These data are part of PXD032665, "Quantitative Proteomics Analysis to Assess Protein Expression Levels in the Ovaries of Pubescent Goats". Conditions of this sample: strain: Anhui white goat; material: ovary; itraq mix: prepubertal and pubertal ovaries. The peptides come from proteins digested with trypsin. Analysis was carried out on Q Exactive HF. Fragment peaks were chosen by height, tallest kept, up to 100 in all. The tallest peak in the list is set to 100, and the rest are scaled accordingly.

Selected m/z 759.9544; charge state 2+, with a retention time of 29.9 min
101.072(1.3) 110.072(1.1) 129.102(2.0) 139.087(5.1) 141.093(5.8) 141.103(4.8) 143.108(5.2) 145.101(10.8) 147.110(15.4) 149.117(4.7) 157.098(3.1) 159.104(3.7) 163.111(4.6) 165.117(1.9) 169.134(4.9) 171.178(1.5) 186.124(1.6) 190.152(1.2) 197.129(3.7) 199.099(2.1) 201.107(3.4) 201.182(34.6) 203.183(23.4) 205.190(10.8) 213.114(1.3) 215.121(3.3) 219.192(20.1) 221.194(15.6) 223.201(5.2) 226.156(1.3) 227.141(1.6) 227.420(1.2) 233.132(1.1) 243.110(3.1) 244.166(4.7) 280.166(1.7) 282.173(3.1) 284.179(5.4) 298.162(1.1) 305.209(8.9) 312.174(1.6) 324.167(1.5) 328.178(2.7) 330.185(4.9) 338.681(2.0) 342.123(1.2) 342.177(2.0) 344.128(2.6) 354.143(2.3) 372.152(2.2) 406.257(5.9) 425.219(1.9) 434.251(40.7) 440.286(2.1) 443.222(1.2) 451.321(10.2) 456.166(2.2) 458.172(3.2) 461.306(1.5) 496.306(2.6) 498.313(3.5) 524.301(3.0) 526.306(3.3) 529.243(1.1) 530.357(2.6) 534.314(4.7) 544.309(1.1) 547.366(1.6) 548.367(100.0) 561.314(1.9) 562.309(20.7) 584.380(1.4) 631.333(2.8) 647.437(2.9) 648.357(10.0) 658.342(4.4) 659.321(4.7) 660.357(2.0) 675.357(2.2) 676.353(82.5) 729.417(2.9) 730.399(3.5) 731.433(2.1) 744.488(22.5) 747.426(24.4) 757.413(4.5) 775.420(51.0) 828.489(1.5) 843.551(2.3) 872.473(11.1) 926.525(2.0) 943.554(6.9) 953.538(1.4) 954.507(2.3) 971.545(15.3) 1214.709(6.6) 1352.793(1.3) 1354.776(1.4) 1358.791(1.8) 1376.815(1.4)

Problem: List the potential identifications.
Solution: (+304.21)-EQNVPVPK(+304.21), firm, 99%

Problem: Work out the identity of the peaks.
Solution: 548.367 (y2), 676.353 (b3), 775.420 (b4), 434.251 (b1), 747.426 (a4), 744.488 (y4), 562.309 (b2), 971.545 (b6), 872.473 (b5), 451.321 (y1), 648.357 (a3), 305.209 (whole tag), 406.257 (a1), 169.134 (int(VP-CO)), 659.321 (b3-NH3), 534.314 (a2), 757.413 (b4-H2O), 658.342 (b3-H2O), 197.129 (int(VP)), 243.110 (int(QN)), 647.437 (y3), 530.357 (y2-H2O), 954.507 (b6-NH3), 843.551 (y5), 342.177 (int(QNV)), 953.538 (b6-H2O), 101.072 (immonium Q)

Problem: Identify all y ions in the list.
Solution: y1, y2, y3, y4 and y5.

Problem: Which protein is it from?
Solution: Fumarylacetoacetate hydrolase domain containing 2A (FAHD2A, A0A452FAL7), residues 125 to 132 (other genes whose proteins hold it: 1).